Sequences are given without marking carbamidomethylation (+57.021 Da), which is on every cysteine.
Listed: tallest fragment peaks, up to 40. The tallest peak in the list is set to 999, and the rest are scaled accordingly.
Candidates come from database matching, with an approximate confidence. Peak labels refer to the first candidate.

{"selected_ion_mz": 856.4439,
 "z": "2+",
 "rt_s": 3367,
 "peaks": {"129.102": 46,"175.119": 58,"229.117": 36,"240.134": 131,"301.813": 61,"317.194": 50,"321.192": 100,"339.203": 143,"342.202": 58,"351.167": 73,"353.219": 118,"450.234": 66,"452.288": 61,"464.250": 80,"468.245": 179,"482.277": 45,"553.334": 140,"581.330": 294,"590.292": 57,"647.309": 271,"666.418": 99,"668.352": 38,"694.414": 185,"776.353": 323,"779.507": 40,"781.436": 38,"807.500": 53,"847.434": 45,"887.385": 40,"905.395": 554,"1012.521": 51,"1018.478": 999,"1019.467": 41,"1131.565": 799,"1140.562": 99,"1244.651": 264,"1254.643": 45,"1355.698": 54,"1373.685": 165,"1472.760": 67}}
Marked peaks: y1 +R = 175.119, y3 +AA = 317.194, y6 +GSE = 590.292, y7 +G = 647.309, y8 +E = 776.353, y9 +E = 905.395, y10 +L = 1018.478, y11 +I = 1131.565, y12 +I = 1244.651, y13 +E = 1373.685, y14 +V = 1472.760, b2 +(pyro)-QK = 240.134, b3 +V = 339.203, b4 +E = 468.245, b5 +I = 581.330, b6 +I = 694.414, b7 +L = 807.500, y9-H2O = 887.385, b3-H2O = 321.192, b4-H2O = 450.234, a5 = 553.334, a6 = 666.418, a7 = 779.507, precursor-H2O(2+) = 847.434, int. VE = 229.117, int. VEI = 342.202
Best candidate: (pyro)-QKVEIILEEGGSEAAR
Confidence: 99%
Also possible: none
Modified residues: cyclisation to pyroglutamate on the N-terminus
Matched intensity: 86%
Bond coverage: 11 of 15
Source protein: Maintenance of telomere capping protein 1 (SMACR_00555, A0A8S9A306)
Location: 568-583
Organism: Sordaria macrospora
Neutral mass: 1710.873 Da

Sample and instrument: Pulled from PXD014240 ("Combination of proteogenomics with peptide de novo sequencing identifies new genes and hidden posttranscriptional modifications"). Origin (species): Sordaria macrospora. The sample: strain: R19027 (wild type); genotype: wild type; genome: PRJNA391581; material: mycelium; time: 7 days; medium: BMM liquid medium; method: trypsin digestion, pH 8. Enzyme: trypsin.